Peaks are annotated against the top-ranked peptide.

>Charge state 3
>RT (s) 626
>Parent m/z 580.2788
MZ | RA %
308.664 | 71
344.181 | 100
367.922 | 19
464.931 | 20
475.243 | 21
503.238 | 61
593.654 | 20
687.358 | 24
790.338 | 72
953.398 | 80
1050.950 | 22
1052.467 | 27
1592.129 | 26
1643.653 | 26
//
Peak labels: [(790.338, "y7"), (953.398, "y8"), (1052.467, "y9"), (503.238, "b4"), (308.664, "b5 2+"), (687.358, "b6"), (344.181, "b6 2+"), (475.243, "b8 2+")]
Top hit: HVEHIAVYGEGNEER
Reliability: 0.90
Other candidates: none close
Modifications: none
Formula: C74H111N23O26
Share of listed intensity explained: 77%
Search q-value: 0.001
Neutral mass: 1737.815 Da

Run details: The sample: organism: Aspergillus nidulans. Enzyme used for proteolysis: trypsin. Instrument used: Q Exactive. Fragmentation used: HCD.